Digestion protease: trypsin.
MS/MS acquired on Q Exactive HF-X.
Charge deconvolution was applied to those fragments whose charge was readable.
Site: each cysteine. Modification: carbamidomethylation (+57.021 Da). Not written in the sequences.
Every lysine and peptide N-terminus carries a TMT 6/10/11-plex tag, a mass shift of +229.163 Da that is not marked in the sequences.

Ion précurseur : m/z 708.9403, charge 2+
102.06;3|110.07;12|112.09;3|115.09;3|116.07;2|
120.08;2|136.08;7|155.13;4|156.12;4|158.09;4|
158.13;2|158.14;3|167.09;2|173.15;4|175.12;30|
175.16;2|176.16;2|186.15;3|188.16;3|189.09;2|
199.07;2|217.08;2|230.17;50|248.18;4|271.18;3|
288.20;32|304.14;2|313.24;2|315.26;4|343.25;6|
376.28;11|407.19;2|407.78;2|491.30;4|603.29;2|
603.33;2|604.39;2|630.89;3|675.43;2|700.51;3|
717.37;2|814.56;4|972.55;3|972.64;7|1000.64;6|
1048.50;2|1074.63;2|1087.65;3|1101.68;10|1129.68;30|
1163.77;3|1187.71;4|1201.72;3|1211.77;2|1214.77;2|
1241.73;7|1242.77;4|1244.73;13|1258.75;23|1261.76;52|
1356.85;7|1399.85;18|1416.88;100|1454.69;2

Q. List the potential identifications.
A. LKNWEIR
Chance of being right: 99%

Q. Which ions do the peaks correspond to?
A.
- 102.06: immonium E
- 112.09: immonium R-NH3
- 158.09: y1-NH3
- 175.12: y1
- 230.17: whole tag
- 271.18: y2-NH3
- 288.20: y2
- 315.26: a1
- 343.25: b1
- 603.33: y4
- 700.51: b2
- 717.37: y5
- 814.56: b3
- 972.64: a4
- 1000.64: b4
- 1074.63: y6
- 1101.68: a5
- 1129.68: b5
- 1214.77: a6
- 1242.77: b6
- 1416.88: p

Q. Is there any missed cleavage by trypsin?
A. 1 missed: after K2.